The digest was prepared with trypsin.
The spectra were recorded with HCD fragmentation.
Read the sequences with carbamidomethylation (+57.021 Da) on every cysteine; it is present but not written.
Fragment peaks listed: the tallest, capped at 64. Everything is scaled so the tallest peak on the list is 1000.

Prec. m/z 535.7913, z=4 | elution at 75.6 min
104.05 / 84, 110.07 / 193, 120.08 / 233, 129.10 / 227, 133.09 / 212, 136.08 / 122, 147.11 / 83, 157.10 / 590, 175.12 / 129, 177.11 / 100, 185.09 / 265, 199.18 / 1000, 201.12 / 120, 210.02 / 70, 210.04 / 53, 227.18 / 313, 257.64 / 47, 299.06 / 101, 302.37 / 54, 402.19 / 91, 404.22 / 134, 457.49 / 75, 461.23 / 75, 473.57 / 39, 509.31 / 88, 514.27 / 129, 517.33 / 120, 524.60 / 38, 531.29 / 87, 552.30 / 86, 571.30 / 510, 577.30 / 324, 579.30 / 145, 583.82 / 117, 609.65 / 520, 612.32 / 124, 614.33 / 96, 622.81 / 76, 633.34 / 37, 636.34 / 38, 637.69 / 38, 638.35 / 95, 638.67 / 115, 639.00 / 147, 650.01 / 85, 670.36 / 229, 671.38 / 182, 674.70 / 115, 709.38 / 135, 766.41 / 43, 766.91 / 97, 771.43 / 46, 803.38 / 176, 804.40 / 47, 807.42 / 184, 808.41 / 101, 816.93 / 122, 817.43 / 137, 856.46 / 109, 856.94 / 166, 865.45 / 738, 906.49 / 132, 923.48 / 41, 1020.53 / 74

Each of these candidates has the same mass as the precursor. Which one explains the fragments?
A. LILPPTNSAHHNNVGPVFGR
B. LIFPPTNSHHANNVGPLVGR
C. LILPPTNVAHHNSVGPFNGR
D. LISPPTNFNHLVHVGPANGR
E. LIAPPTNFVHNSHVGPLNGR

LISPPTNFNHLVHVGPANGR, candidate D.

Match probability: 0.99
Ions assigned: 175.12 y1, 514.27 y5, 257.64 y5 2+, 571.30 y6, 670.36 y7, 807.42 y8, 404.22 y8 2+, 906.49 y9, 709.38 y13 2+, 766.41 y14 2+, 816.93 y15 2+, 865.45 y16 2+, 577.30 y16 3+, 609.65 y17 3+, 457.49 y17 4+, 638.67 y18 3+, 227.18 b2, 808.41 y15-NH3 2+, 856.94 y16-NH3 2+, 199.18 a2, 531.29 precursor-H2O 4+, 129.10 int VG-CO, 157.10 int VG, 185.09 int SP, 201.12 int IS, 110.07 immonium H, 120.08 immonium F, 817.43 y15 2+ 13C